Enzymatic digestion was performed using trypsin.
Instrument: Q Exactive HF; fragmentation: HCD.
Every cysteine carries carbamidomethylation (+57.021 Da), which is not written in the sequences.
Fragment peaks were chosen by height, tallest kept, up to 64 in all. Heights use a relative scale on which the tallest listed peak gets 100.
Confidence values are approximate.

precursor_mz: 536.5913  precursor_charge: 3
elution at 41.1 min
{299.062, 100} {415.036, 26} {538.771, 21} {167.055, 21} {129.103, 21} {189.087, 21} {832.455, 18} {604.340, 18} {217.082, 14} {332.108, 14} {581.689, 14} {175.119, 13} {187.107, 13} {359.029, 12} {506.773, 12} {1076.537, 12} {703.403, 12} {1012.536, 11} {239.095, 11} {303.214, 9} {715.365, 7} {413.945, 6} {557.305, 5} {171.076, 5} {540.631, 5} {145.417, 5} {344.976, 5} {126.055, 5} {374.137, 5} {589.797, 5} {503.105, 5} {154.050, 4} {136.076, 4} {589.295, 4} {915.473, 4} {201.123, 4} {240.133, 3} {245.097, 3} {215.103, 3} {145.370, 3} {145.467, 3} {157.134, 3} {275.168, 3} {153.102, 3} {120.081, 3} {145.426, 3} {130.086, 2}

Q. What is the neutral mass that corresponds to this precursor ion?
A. Computed: 1606.752 Da. Method: (m/z − 1.00728) × 3.

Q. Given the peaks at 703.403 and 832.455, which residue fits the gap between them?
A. Spacing 129.052 -> glutamate (E), residue mass 129.043.

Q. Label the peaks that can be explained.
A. y1 +R = 175.119; y2 +K = 303.214; y5 +TAE = 604.340; y6 +V = 703.403; y7 +E = 832.455; y9 +PM(ox) = 1076.537; y9^2+ = 538.771; y10^2+ +T = 589.295; b2 +SE = 217.082; b3 +D = 332.108; y9-CH4SO = 1012.536; y9-CH4SO^2+ = 506.773; a2 = 189.087; int(PM(ox)E) = 374.137; y10^2+ 13C = 589.797

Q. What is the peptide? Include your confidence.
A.
* SEDVTPM(ox)EVTAEKR (secure)

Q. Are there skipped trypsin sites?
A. 1, C-terminal to K13.

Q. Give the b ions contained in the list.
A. b2 and b3.

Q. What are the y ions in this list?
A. y1, y2, y5, y6, y7, y9 and y10.

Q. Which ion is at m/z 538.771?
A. The m/z 538.771 peak is y9^2+, meaning the last 9 residues (PMEVTAEKR), charge 2+.